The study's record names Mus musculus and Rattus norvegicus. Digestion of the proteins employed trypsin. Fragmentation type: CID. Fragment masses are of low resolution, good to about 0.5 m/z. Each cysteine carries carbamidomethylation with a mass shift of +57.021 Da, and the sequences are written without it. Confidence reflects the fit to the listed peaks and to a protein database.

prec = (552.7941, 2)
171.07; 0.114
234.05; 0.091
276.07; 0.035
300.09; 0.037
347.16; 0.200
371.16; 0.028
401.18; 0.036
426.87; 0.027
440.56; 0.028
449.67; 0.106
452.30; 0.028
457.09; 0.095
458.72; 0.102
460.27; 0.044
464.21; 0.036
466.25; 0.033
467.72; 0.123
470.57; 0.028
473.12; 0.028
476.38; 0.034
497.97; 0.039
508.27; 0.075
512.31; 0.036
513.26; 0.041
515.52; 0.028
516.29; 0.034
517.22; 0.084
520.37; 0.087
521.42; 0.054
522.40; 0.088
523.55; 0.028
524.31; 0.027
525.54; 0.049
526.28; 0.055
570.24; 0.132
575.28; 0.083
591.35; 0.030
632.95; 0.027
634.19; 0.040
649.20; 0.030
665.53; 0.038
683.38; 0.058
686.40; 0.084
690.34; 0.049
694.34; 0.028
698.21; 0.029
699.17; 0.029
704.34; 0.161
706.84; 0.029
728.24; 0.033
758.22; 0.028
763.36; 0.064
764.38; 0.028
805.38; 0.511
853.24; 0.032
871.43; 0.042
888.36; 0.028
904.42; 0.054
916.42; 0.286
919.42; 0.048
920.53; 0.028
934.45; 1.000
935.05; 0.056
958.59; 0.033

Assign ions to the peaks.
234.05 → y2 +SK
347.16 → y3 +I
460.27 → y4 +I
575.28 → y5 +D
704.34 → y6 +T(fo)
805.38 → y7 +T
934.45 → y8 +E
467.72 → y8(2+)
517.22 → y9(2+) +V
171.07 → b2 +AV
300.09 → b3 +E
401.18 → b4 +T
758.22 → b7 +T(fo)DI
871.43 → b8 +I
686.40 → y6-H2O
916.42 → y8-H2O
458.72 → y8-H2O(2+)

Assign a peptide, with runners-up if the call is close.
AVETT(fo)DIISK [90%]